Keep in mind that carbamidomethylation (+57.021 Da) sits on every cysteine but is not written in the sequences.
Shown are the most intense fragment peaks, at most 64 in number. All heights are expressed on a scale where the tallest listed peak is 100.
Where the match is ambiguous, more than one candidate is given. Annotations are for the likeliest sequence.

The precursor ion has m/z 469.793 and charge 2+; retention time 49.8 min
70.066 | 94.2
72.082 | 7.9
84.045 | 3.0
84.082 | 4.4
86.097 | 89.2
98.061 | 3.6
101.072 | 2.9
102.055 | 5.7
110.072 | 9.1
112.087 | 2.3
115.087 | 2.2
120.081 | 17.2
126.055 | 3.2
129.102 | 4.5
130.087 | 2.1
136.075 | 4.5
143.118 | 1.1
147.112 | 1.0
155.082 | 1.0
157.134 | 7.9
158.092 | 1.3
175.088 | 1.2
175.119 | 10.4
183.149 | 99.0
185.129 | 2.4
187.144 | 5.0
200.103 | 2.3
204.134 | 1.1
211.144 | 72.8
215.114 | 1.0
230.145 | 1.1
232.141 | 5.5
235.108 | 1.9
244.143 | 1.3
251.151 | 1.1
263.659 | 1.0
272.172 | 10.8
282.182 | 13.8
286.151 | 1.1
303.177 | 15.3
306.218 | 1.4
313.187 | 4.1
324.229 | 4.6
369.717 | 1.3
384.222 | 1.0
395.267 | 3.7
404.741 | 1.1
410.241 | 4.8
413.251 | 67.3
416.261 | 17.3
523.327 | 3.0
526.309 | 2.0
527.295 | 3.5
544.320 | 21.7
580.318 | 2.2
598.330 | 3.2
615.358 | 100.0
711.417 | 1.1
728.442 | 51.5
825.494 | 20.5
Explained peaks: 70.066 imm. P | 84.045 imm. Q-NH3 | 86.097 imm. L/I | 101.072 imm. Q | 112.087 imm. R-NH3 | 157.134 internal IA-CO | 158.092 y1-NH3 | 175.119 y1 | 183.149 a2 | 185.129 internal IA | 200.103 internal AQ | 211.144 b2 | 215.114 y2-NH3 | 232.141 y2 | 282.182 internal PIA | 286.151 y3-NH3 | 303.177 y3 | 306.218 b3-H2O | 313.187 internal IAQ | 324.229 b3 | 384.222 internal AQIA | 395.267 b4 | 404.741 y8-NH3 2+ | 410.241 internal PIAQ | 413.251 y8 2+ | 416.261 y4 | 523.327 b5 | 527.295 y5-NH3 | 544.320 y5 | 598.330 y6-NH3 | 615.358 y6 | 711.417 y7-NH3 | 728.442 y7 | 825.494 y8
Peptide call: LPIAQIAGR
Certainty: 99%
Modified residues: none | Molecular formula: C42H75N13O11 | Intensity explained: 88% | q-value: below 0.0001 | Protein match: Formate--tetrahydrofolate ligase (fhs1, A1B1M8) | Position in protein: 14-22 | Measured neutral mass: 937.571 Da | Residues whose order the peaks leave open: none

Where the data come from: Taxon: Paracoccus denitrificans PD1222. Peptides were generated by digestion with trypsin. Instrument = Q Exactive.